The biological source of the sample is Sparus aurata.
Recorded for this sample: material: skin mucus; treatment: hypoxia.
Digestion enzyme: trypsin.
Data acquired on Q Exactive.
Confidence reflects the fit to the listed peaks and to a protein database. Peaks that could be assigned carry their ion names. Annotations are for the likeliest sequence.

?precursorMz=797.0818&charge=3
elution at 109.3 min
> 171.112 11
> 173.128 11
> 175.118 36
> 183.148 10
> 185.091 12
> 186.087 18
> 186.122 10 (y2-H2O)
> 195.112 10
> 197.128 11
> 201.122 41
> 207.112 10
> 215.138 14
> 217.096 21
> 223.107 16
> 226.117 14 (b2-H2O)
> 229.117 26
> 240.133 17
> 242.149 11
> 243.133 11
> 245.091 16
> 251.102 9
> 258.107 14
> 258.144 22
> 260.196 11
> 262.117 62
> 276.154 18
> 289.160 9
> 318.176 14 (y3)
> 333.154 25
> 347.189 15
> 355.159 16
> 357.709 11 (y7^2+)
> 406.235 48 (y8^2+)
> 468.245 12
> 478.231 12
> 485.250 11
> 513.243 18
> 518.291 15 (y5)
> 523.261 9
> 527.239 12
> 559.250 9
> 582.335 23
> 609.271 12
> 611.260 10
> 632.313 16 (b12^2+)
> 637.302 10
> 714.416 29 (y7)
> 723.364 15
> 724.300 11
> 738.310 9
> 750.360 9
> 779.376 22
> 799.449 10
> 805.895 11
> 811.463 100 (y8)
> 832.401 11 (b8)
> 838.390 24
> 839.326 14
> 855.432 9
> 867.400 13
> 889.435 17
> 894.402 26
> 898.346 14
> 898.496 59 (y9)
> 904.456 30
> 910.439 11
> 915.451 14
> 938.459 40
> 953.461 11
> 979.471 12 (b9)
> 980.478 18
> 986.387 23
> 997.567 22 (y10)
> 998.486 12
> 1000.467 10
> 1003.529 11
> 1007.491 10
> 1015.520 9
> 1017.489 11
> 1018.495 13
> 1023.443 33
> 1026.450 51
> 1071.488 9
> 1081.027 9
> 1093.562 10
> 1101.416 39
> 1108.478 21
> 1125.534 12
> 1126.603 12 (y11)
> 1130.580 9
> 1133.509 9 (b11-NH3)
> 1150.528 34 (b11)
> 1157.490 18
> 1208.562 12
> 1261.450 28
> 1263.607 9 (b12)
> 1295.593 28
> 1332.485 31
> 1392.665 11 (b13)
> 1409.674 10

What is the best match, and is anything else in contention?
KDVSSLDSFGNLEVSPPVTVNGK
Conf.: almost certain, 99%
Also possible: none
Further peaks fit a co-eluting peptide: QKWEQGQADYMGMDSFDNIK (3+, m/z 797.68): y2 (260.196), y6 (723.364), y7 (838.390), y9 (1026.450), y10 (1157.490)